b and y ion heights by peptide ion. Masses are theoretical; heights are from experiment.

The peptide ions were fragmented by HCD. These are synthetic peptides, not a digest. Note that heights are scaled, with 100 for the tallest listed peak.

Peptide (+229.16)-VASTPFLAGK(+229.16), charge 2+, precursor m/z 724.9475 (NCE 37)
- m/z 329.239, intensità 65.0 (b1)
- m/z 376.276, intensità 21.0 (y1)
- m/z 400.276, intensità 44.0 (b2)
- m/z 431.273, intensità 2.0 (y6^2)
- m/z 433.297, intensità 50.0 (y2)
- m/z 487.308, intensità 54.0 (b3)
- m/z 504.334, intensità 50.0 (y3)
- m/z 588.355, intensità 57.0 (b4)
- m/z 617.418, intensità 27.0 (y4)
- m/z 764.487, intensità 10.0 (y5)
- m/z 832.477, intensità 23.0 (b6)
- m/z 861.540, intensità 100.0 (y6)
- m/z 945.561, intensità 20.0 (b7)
- m/z 962.587, intensità 14.0 (y7)
- m/z 1016.598, intensità 14.0 (b8)
- m/z 1049.619, intensità 19.0 (y8)
- m/z 1073.619, intensità 4.0 (b9)
- m/z 1120.656, intensità 34.0 (y9)

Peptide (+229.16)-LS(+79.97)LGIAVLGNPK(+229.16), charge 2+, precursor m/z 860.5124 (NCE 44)
- m/z 343.254, intensità 30.0 (b1)
- m/z 376.276, intensità 20.0 (y1)
- m/z 473.328, intensità 100.0 (y2)
- m/z 510.253, intensità 2.0 (b2)
- m/z 587.371, intensità 7.0 (y3)
- m/z 644.393, intensità 18.0 (y4)
- m/z 680.358, intensità 4.0 (b4)
- m/z 757.477, intensità 12.0 (y5)
- m/z 793.442, intensità 2.0 (b5)
- m/z 856.545, intensità 4.0 (y6)
- m/z 864.479, intensità 2.0 (b6)
- m/z 927.582, intensità 4.0 (y7)
- m/z 963.548, intensità 1.0 (b7)
- m/z 1040.667, intensità 1.0 (y8)
- m/z 1097.688, intensità 2.0 (y9)

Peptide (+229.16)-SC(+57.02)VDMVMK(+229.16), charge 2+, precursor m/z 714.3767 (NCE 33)
- m/z 317.202, intensità 26.0 (b1)
- m/z 376.276, intensità 50.0 (y1)
- m/z 477.233, intensità 27.0 (b2)
- m/z 507.316, intensità 44.0 (y2)
- m/z 576.301, intensità 17.0 (b3)
- m/z 606.385, intensità 22.0 (y3)
- m/z 691.328, intensità 100.0 (b4)
- m/z 737.425, intensità 73.0 (y4)
- m/z 822.369, intensità 38.0 (b5)
- m/z 852.452, intensità 31.0 (y5)
- m/z 921.437, intensità 48.0 (b6)
- m/z 951.520, intensità 14.0 (y6)
- m/z 1052.478, intensità 28.0 (b7)
- m/z 1111.551, intensità 19.0 (y7)

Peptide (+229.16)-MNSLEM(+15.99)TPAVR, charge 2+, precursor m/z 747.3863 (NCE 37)
- m/z 175.119, intensità 88.0 (y1)
- m/z 274.187, intensità 7.0 (y2)
- m/z 345.224, intensità 3.0 (y3)
- m/z 361.211, intensità 40.0 (b1)
- m/z 442.277, intensità 100.0 (y4)
- m/z 475.254, intensità 26.0 (b2)
- m/z 543.325, intensità 18.0 (y5)
- m/z 562.286, intensità 41.0 (b3)
- m/z 675.370, intensità 43.0 (b4)
- m/z 690.360, intensità 3.0 (y6)
- m/z 804.412, intensità 62.0 (b5)
- m/z 819.403, intensità 2.0 (y7)
- m/z 932.487, intensità 2.0 (y8)
- m/z 951.448, intensità 6.0 (b6)
- m/z 1019.519, intensità 2.0 (y9)
- m/z 1133.562, intensità 2.0 (y10)
- m/z 1220.585, intensità 1.0 (b9)
- m/z 1319.654, intensità 1.0 (b10)

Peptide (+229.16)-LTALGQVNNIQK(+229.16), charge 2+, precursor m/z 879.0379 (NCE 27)
- m/z 343.254, intensità 88.0 (b1)
- m/z 376.276, intensità 81.0 (y1)
- m/z 444.302, intensità 53.0 (b2)
- m/z 504.334, intensità 69.0 (y2)
- m/z 515.339, intensità 77.0 (b3)
- m/z 617.418, intensità 20.0 (y3)
- m/z 628.423, intensità 100.0 (b4)
- m/z 685.445, intensità 29.0 (b5)
- m/z 707.914, intensità 5.0 (y11^2)
- m/z 731.461, intensità 56.0 (y4)
- m/z 813.503, intensità 48.0 (b6)
- m/z 845.504, intensità 54.0 (y5)
- m/z 912.572, intensità 51.0 (b7)
- m/z 944.573, intensità 26.0 (y6)
- m/z 1026.615, intensità 12.0 (b8)
- m/z 1072.631, intensità 10.0 (y7)
- m/z 1129.653, intensità 49.0 (y8)
- m/z 1140.657, intensità 11.0 (b9)
- m/z 1242.737, intensità 18.0 (y9)
- m/z 1253.741, intensità 14.0 (b10)
- m/z 1313.774, intensità 13.0 (y10)
- m/z 1381.800, intensità 12.0 (b11)
- m/z 1414.822, intensità 21.0 (y11)

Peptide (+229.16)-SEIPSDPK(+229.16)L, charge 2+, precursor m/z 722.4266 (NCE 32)
- m/z 317.202, intensità 3.0 (b1)
- m/z 446.245, intensità 26.0 (b2)
- m/z 489.360, intensità 1.0 (y2)
- m/z 559.329, intensità 30.0 (b3)
- m/z 586.413, intensità 100.0 (y3)
- m/z 656.382, intensità 2.0 (b4)
- m/z 656.879, intensità 6.0 (b8^2)
- m/z 701.440, intensità 2.0 (y4)
- m/z 743.414, intensità 1.0 (b5)
- m/z 788.472, intensità 2.0 (y5)
- m/z 858.441, intensità 74.0 (b6)
- m/z 885.524, intensità 28.0 (y6)
- m/z 998.608, intensità 4.0 (y7)
- m/z 1127.651, intensità 1.0 (y8)

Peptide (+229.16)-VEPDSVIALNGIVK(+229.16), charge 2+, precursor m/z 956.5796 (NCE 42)
- m/z 329.239, intensità 82.0 (b1)
- m/z 376.276, intensità 83.0 (y1)
- m/z 458.281, intensità 100.0 (b2)
- m/z 475.344, intensità 49.0 (y2)
- m/z 555.334, intensità 5.0 (b3)
- m/z 588.428, intensità 7.0 (y3)
- m/z 645.450, intensità 19.0 (y4)
- m/z 670.361, intensità 46.0 (b4)
- m/z 757.393, intensità 31.0 (b5)
- m/z 759.493, intensità 15.0 (y5)
- m/z 856.461, intensità 33.0 (b6)
- m/z 872.577, intensità 8.0 (y6)
- m/z 943.614, intensità 10.0 (y7)
- m/z 969.545, intensità 18.0 (b7)
- m/z 1040.583, intensità 17.0 (b8)
- m/z 1056.698, intensità 4.0 (y8)
- m/z 1153.667, intensità 5.0 (b9)
- m/z 1242.798, intensità 2.0 (y10)
- m/z 1267.710, intensità 2.0 (b10)
- m/z 1324.731, intensità 3.0 (b11)
- m/z 1437.815, intensità 1.0 (b12)
- m/z 1454.878, intensità 2.0 (y12)